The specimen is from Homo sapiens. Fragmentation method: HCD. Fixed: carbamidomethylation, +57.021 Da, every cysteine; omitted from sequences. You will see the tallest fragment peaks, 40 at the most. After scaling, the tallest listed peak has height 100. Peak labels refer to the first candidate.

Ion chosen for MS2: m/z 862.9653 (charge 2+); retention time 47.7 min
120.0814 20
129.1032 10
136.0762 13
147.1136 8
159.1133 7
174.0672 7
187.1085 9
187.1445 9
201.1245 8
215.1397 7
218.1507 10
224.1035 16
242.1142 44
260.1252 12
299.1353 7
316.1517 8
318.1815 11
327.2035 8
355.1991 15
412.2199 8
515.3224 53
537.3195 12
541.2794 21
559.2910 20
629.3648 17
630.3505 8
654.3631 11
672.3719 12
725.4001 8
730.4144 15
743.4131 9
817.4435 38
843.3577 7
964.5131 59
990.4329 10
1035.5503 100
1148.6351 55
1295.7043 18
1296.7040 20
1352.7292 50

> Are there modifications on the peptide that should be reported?
No, nothing to report.

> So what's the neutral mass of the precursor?
1723.916 Da, from (m/z − 1.00728) × 2.

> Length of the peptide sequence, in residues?
17 residues in total.

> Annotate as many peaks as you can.
1035.55	y10
964.51	y9
1148.64	y11
515.32	y5
1352.73	y13
242.11	b3-H2O
817.44	y8
559.29	b6-H2O
1296.70	y12+i
120.08	F immonium
1295.70	y12
629.36	y6
730.41	y7
355.20	b4-H2O
672.37	b7-H2O
260.13	b3
318.18	int IGF
129.10	y1-H2O
218.15	y2
187.14	int TI-CO
743.41	b8-H2O
412.22	b5-H2O
147.11	y1
201.12	y2-NH3
215.14	int TI
299.14	int NPS

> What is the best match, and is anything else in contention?
GTTIGFIAFSTNPSLAK
ID confidence: 0.99
Other possibilities: n/a